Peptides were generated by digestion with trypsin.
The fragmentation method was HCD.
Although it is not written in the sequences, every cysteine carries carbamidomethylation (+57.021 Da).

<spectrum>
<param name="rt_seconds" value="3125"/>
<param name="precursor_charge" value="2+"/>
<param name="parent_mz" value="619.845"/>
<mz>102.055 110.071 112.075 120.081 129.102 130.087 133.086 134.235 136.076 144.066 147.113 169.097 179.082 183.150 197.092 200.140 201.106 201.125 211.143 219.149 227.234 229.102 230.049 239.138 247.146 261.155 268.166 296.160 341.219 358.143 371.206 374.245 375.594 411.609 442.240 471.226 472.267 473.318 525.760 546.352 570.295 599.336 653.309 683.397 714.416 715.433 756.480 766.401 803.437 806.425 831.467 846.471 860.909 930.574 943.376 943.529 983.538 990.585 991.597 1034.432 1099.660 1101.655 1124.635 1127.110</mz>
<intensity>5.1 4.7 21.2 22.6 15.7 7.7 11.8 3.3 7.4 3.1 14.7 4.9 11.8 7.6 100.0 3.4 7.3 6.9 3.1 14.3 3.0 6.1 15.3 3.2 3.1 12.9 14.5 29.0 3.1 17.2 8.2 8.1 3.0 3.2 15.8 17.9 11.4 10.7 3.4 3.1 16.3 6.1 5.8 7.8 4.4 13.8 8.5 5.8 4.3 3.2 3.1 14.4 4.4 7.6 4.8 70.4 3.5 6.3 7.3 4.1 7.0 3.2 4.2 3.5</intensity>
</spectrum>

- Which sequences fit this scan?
  [+42.0106]-PGVPMEIVLNK
P(correct): 0.99
Next best: none

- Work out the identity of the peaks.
  - 102.055: imm(E)
- 112.075: a1
- 129.102: y1-H2O
- 130.087: y1-NH3
- 147.113: y1
- 169.097: a2
- 179.082: b2-H2O
- 197.092: b2
- 201.106: internal-PM-CO
- 229.102: internal-PM
- 261.155: y2
- 268.166: a3
- 296.160: b3
- 358.143: internal-PME
- 374.245: y3
- 471.226: internal-PMEI
- 472.267: y8²⁺
- 570.295: internal-PMEIV
- 715.433: y6
- 846.471: y7
- 943.529: y8

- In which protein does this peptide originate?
  Hypoxia up-regulated protein 1 (HYOU1, Q9Y4L1), residues 52 to 62.

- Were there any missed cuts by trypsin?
  Count: 0.